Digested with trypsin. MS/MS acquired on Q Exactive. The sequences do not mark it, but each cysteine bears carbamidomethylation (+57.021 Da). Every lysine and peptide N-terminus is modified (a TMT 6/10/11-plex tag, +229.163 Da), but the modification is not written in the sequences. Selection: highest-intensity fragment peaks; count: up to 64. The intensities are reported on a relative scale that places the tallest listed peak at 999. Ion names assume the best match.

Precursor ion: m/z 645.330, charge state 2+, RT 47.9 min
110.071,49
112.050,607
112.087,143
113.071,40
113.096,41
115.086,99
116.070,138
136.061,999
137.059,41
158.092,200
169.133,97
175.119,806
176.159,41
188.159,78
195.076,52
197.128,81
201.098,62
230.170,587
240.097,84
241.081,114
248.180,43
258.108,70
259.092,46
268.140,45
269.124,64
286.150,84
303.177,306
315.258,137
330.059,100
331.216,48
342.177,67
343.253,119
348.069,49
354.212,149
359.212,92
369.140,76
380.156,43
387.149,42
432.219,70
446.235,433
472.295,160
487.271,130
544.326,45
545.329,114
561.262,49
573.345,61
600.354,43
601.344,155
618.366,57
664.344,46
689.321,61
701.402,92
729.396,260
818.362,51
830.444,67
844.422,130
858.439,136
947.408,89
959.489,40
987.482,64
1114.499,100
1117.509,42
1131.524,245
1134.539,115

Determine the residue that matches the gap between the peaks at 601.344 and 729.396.
For a gap of 128.052, the match is glutamine (Q), with residue mass 128.059.

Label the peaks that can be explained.
175.119 is y1 +R, 303.177 is y2 +Q, 432.219 is y3 +E, 561.262 is y4 +E, 689.321 is y5 +Q, 818.362 is y6 +E, 947.408 is y7 +E, 343.253 is b1 +I, 472.295 is b2 +E, 601.344 is b3 +E, 729.396 is b4 +Q, 858.439 is b5 +E, 987.482 is b6 +E, 158.092 is y1-NH3, 286.150 is y2-NH3, 315.258 is a1, 573.345 is a3, 701.402 is a4, 830.444 is a5, 959.489 is a6, 369.140 is internal EEQ-H2O, 387.149 is internal EEQ, 112.087 is imm. R-NH3, 230.170 is intact tag

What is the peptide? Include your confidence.
1. IEEQEEQR (99%)

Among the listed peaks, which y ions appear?
y1, y2, y3, y4, y5, y6 and y7.